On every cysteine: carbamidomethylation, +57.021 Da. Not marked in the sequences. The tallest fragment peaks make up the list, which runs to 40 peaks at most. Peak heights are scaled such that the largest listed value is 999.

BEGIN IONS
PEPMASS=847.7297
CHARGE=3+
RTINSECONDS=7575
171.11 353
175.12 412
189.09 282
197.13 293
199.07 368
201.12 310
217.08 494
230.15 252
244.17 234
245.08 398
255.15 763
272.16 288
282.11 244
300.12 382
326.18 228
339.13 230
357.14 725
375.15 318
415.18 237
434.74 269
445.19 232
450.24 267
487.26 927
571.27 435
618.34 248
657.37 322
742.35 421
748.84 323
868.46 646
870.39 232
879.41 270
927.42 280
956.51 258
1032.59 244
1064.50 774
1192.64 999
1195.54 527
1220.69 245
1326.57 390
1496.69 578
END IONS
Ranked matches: {"DTTGLTVDEIGLMMGGAHGMEVAHV": 0.90}
Modified residues: none
Share of listed intensity explained: 60%
Bond coverage: 11 of 24
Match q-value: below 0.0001
From protein: Sugar ABC transporter, ATP-binding protein (SPO0651, Q5LVP9)
Organism: Ruegeria pomeroyi
Measured neutral mass: 2540.167 Da
Identified fragments: 171.11: int. GL | 189.09: a_2 | 199.07: b_2-H2O | 201.12: int. TV | 217.08: b_2 | 245.08: int. DE | 255.15: y_2 | 272.16: int. TGL | 300.12: b_3-H2O | 326.18: y_3 | 357.14: b_4-H2O | 375.15: b_4 | 415.18: int. DEIG | 445.19: int. TVDE | 571.27: b_6-H2O | 742.35: y_7 | 748.84: y_15²⁺ | 879.41: y_8 | 927.42: y_18²⁺ | 1064.50: y_11 | 1195.54: y_12 | 1326.57: y_13 | 1496.69: y_15

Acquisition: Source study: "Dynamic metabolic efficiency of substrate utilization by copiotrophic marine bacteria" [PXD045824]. The study covers Alteromonas macleodii and Ruegeria pomeroyi DSS-3. Digestion protease: trypsin. Source instrument: Orbitrap Fusion.